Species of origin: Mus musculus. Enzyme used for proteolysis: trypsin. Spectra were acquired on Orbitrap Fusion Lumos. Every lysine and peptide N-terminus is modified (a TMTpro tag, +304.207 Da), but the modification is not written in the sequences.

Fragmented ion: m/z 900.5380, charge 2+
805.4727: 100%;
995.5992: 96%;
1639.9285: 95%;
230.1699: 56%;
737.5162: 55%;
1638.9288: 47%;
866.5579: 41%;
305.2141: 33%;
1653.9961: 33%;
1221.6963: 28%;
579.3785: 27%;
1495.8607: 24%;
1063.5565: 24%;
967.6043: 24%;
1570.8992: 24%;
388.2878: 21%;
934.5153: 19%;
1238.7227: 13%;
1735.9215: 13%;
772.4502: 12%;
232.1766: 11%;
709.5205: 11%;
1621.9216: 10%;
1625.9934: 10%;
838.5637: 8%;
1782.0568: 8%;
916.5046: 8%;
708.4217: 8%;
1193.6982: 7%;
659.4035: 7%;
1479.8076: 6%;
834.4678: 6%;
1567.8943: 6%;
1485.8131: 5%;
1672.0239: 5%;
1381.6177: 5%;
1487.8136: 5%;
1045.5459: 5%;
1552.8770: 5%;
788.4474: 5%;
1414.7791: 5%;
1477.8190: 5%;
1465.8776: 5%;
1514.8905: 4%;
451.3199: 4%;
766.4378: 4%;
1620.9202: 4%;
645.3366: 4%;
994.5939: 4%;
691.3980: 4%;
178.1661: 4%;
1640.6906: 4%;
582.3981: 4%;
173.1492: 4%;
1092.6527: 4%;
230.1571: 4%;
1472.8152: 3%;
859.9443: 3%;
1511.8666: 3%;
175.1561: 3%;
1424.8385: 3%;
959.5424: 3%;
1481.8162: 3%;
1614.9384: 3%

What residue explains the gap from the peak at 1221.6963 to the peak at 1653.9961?
The two peaks differ by 432.2998; this matches lysine (K) with a TMTpro tag, residue mass 432.3021.

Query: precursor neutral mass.
1799.061 Da, i.e. (m/z − 1.00728) × 2.

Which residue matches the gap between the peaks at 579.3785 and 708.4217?
With a residue mass of 129.0426, glutamate (E) matches the gap of 129.0432.

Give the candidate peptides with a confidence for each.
{"KEEPEKQ": "99%"}

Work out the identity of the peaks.
305.2141 -> tag ion | 579.3785 -> y2 | 659.4035 -> internal PEK | 691.3980 -> y3-NH3 | 708.4217 -> y3 | 709.5205 -> a1 | 737.5162 -> b1 | 788.4474 -> y4-NH3 | 805.4727 -> y4 | 838.5637 -> a2 | 866.5579 -> b2 | 916.5046 -> y5-H2O | 934.5153 -> y5 | 967.6043 -> a3 | 995.5992 -> b3 | 1045.5459 -> y6-H2O | 1063.5565 -> y6 | 1092.6527 -> b4 | 1193.6982 -> a5 | 1221.6963 -> b5 | 1625.9934 -> a6 | 1653.9961 -> b6

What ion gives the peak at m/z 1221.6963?
That peak, m/z 1221.6963, is b5: the first 5 residues (KEEPE), charge 1+.